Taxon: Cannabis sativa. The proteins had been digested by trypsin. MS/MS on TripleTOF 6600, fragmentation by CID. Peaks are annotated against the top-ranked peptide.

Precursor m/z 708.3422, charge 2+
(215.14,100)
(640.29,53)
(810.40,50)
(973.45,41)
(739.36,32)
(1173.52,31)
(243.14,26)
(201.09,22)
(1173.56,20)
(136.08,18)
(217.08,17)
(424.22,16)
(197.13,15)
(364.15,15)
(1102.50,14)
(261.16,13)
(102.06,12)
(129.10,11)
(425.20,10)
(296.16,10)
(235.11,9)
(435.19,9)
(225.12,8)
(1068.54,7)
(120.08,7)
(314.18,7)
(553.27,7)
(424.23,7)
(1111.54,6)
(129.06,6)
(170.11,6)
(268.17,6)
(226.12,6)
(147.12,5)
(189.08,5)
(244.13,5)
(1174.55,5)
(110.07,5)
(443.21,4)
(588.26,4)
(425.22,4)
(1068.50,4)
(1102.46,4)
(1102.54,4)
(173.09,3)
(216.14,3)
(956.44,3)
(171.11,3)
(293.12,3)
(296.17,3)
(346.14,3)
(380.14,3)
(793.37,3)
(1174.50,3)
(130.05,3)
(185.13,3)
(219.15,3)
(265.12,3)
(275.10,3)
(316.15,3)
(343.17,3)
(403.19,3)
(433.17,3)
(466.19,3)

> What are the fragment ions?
{"y1 +K": 147.12, "y2 +N": 261.16, "y3 +Y": 424.22, "y4 +E": 553.27, "y5 +S": 640.29, "y6 +V": 739.36, "y7 +A": 810.40, "y8 +Y": 973.45, "y9 +E": 1102.50, "y10 +A": 1173.56, "b2 +EI": 243.14, "b3 +A": 314.18, "b4 +E": 443.21, "y1-H2O": 129.10, "y2-NH3": 244.13, "y7-NH3": 793.37, "y8-NH3": 956.44, "b2-H2O": 225.12, "b3-H2O": 296.16, "b4-H2O": 425.20, "b5-H2O": 588.26, "a1": 102.06, "a2": 215.14, "internal AV": 171.11, "internal AE-CO": 173.09, "internal IA": 185.13, "internal AE": 201.09, "internal SE": 217.08, "internal YA": 235.11, "internal AEY": 364.15, "internal AEYA": 435.19, "immonium Y": 136.08}

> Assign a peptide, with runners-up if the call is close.
* EIAEYAVSEYNK [99%]

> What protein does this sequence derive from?
inositol-phosphate phosphatase (G4B88_010598, A0A7J6G8E2), residues 610 to 621.

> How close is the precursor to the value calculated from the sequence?
Taking 708.3381 as the calculated m/z, the error equals +5.8 ppm.

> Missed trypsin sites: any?
The peptide contains none.